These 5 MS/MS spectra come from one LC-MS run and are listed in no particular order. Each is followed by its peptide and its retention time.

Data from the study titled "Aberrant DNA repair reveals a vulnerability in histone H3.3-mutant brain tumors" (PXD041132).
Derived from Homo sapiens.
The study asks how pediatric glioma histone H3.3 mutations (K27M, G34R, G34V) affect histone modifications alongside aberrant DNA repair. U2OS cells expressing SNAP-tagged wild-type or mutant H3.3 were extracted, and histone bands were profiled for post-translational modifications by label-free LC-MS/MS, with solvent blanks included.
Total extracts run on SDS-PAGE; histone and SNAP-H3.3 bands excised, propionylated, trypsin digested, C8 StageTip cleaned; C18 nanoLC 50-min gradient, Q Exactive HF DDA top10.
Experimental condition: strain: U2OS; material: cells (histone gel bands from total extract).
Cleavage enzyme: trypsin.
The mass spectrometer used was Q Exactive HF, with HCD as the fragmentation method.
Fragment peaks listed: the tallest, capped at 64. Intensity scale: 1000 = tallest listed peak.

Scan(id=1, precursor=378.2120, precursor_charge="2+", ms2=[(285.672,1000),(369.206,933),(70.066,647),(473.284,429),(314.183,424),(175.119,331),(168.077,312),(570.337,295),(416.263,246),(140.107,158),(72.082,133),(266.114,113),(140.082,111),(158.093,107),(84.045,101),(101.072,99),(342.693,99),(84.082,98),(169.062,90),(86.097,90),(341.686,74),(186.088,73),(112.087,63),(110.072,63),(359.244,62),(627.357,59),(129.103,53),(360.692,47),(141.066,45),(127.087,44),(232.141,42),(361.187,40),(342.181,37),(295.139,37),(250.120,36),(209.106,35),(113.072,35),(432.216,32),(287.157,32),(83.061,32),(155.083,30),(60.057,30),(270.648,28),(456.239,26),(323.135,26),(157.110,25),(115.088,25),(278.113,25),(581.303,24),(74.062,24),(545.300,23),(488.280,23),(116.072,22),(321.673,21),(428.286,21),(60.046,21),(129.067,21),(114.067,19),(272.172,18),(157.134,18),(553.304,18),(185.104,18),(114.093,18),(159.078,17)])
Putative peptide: QGPGGK(prop)R
Confidence: 90%
Could also be: -
Fragment assignments: 175.119: y1 | 359.244: y2 | 416.263: y3 | 473.284: y4 | 570.337: y5 | 285.672: y5 2+ | 627.357: y6 | 314.183: y6 2+ | 186.088: b2 | 581.303: b6 | 157.110: y1-H2O | 168.077: b2-H2O | 169.062: b2-NH3 | 266.114: b3-NH3 | 323.135: b4-NH3 | 101.072: a1 | 158.093: a2 | 369.206: parent-H2O 2+ | 127.087: int(GP-CO) | 155.083: int(GP) | 70.066: imm(P) | 84.045: imm(Q-NH3) | 112.087: imm(R-NH3)
Eluted at 24.8 min

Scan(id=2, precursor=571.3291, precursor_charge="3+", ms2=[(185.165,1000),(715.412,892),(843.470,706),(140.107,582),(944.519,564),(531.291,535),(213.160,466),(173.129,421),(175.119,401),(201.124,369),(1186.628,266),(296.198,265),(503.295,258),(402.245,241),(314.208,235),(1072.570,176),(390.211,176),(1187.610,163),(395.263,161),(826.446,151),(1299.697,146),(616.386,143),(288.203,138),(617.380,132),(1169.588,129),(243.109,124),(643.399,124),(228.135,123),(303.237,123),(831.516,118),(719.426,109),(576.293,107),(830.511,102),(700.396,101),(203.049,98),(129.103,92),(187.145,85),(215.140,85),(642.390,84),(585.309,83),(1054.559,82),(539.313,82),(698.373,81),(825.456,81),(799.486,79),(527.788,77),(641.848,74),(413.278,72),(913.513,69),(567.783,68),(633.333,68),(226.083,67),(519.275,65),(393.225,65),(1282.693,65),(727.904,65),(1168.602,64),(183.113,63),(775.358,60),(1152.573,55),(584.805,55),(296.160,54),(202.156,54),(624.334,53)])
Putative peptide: VLTVINQTQK(prop)ENLR
Confidence: 90%
Could also be: -
Fragment assignments: 175.119: y1 | 288.203: y2 | 402.245: y3 | 531.291: y4 | 715.412: y5 | 843.470: y6 | 944.519: y7 | 1072.570: y8 | 1186.628: y9 | 1299.697: y10 | 213.160: b2 | 314.208: b3 | 413.278: b4 | 825.456: y6-H2O | 826.446: y6-NH3 | 1054.559: y8-H2O | 527.788: y8-H2O 2+ | 1168.602: y9-H2O | 1169.588: y9-NH3 | 584.805: y9-H2O 2+ | 585.309: y9-NH3 2+ | 1282.693: y10-NH3 | 641.848: y10-NH3 2+ | 296.198: b3-H2O | 395.263: b4-H2O | 185.165: a2 | 173.129: int(TV-CO) | 183.113: int(TV-H2O) | 187.145: int(LT-CO) | 201.124: int(TV) | 215.140: int(LT) | 228.135: int(IN) | 243.109: int(NQ)
Eluted at 50.8 min

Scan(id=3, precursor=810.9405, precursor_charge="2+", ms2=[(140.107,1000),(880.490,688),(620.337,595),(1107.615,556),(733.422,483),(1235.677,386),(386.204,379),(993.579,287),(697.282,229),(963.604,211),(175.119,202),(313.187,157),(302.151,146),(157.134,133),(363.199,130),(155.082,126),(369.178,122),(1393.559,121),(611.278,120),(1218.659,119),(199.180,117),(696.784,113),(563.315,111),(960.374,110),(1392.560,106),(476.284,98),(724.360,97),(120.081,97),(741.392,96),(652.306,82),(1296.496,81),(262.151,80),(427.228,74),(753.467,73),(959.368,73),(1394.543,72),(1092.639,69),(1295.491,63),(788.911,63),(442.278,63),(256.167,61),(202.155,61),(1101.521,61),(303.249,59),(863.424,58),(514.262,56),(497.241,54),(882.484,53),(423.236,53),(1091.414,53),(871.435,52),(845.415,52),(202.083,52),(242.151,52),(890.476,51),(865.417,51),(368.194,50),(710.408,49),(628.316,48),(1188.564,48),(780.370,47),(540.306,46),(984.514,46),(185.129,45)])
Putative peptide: SNK(prop)QNLFLGSLTSR
Confidence: 90%
Could also be: -
Fragment assignments: 175.119: y1 | 262.151: y2 | 363.199: y3 | 476.284: y4 | 563.315: y5 | 620.337: y6 | 733.422: y7 | 880.490: y8 | 993.579: y9 | 1107.615: y10 | 1235.677: y11 | 710.408: y12 2+ | 202.083: b2 | 386.204: b3 | 514.262: b4 | 741.392: b6 | 1218.659: y11-NH3 | 368.194: b3-H2O | 369.178: b3-NH3 | 497.241: b4-NH3 | 611.278: b5-NH3 | 724.360: b6-NH3 | 871.435: b7-NH3 | 984.514: b8-NH3 | 313.187: int(K(prop)Q) | 427.228: int(NK(prop)Q) | 120.081: imm(F)
Eluted at 58.4 min

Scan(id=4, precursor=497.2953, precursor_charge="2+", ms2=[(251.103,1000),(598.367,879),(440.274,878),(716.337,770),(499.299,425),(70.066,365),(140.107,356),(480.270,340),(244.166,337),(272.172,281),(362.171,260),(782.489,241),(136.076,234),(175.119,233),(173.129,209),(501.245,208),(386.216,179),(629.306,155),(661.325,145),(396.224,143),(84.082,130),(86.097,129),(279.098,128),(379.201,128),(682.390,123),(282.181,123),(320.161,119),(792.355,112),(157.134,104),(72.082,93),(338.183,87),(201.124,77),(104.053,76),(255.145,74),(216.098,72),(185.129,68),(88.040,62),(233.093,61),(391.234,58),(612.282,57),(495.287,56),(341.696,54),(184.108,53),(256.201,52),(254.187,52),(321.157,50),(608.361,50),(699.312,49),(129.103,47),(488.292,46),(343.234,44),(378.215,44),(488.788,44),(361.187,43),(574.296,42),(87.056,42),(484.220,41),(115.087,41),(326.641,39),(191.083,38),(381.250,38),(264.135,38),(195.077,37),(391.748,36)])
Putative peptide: NPK(prop)VLNPR
Confidence: 90%
Could also be: -
Fragment assignments: 175.119: y1 | 272.172: y2 | 386.216: y3 | 499.299: y4 | 598.367: y5 | 782.489: y6 | 391.748: y6 2+ | 440.274: y7 2+ | 396.224: b3 | 495.287: b4 | 255.145: y2-NH3 | 195.077: b2-NH3 | 378.215: b3-H2O | 379.201: b3-NH3 | 87.056: a1 | 184.108: a2 | 488.292: parent-H2O 2+ | 488.788: parent-NH3 2+ | 254.187: int(PK(prop)-CO) | 282.181: int(PK(prop)) | 381.250: int(PK(prop)V) | 70.066: imm(P) | 72.082: imm(V) | 86.097: imm(L/I)
Eluted at 38.1 min

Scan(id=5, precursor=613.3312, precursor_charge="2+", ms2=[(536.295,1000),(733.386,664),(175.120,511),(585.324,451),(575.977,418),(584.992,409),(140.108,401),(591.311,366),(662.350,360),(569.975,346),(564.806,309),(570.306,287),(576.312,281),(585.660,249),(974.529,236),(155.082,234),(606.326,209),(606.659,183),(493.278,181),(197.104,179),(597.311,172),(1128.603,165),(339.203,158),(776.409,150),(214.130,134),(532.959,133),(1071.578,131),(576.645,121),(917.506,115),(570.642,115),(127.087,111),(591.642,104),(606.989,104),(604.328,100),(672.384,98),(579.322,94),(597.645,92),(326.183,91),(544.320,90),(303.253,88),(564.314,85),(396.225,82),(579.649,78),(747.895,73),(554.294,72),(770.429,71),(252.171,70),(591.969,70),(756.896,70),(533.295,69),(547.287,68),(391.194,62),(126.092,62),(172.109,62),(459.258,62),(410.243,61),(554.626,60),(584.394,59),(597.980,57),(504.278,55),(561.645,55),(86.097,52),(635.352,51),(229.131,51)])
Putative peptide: PGPGK(prop)AASLSER
Confidence: 90%
Could also be: -
Fragment assignments: 175.120: y1 | 391.194: y3 | 504.278: y4 | 591.311: y5 | 662.350: y6 | 733.386: y7 | 917.506: y8 | 459.258: y8 2+ | 974.529: y9 | 1071.578: y10 | 536.295: y10 2+ | 1128.603: y11 | 564.806: y11 2+ | 155.082: b2 | 493.278: b5 | 564.314: b6 | 635.352: b7 | 547.287: b6-NH3 | 127.087: a2 | 604.328: parent-H2O 2+ | 339.203: int(PGK(prop)) | 396.225: int(GPGK(prop)) | 410.243: int(PGK(prop)A) | 86.097: imm(L/I)
Eluted at 38.6 min